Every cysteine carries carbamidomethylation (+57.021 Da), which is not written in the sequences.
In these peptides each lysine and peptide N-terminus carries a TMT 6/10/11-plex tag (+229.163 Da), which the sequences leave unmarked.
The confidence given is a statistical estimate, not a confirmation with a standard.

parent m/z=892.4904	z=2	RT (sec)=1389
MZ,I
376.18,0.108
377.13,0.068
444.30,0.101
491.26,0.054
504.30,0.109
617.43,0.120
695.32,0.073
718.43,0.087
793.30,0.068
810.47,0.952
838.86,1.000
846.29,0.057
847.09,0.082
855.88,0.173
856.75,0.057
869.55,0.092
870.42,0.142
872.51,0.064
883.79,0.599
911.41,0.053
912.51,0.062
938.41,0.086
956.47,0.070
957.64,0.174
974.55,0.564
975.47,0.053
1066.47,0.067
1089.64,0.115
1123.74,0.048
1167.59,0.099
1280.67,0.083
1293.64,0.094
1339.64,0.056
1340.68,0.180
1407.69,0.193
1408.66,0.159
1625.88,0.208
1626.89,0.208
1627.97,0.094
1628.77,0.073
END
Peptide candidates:
#1 FNGFDQQTLQK | 0.99
Elemental formula: C75[13C]8H128N18[15N]2O23; Theoretical neutral mass: 1782.9670 Da; Mass error: -0.4 ppm; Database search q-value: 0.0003; Taxon: Homo sapiens; Precursor neutral mass: 1782.966 Da
Peaks accounted for: y1 (376.18); b2 (491.26); y2 (504.30); y3 (617.43); b4 (695.32); y4 (718.43); b5-NH3 (793.30); b5 (810.47); precursor-H2O++ (883.79); b6 (938.41); y6-H2O (956.47); y6 (974.55); y6 isotope (975.47); b7 (1066.47); y7 (1089.64); b8 (1167.59); b9 (1280.67); y9 (1293.64); y10 (1407.69)

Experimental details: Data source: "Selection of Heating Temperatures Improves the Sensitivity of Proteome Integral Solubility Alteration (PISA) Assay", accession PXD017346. The sample under study is from Homo sapiens. Sample details: material: cell line lysate. Enzyme: trypsin. Instrument and fragmentation method: Orbitrap Fusion, CID. Low-resolution MS/MS; allow 0.5 m/z on fragment masses.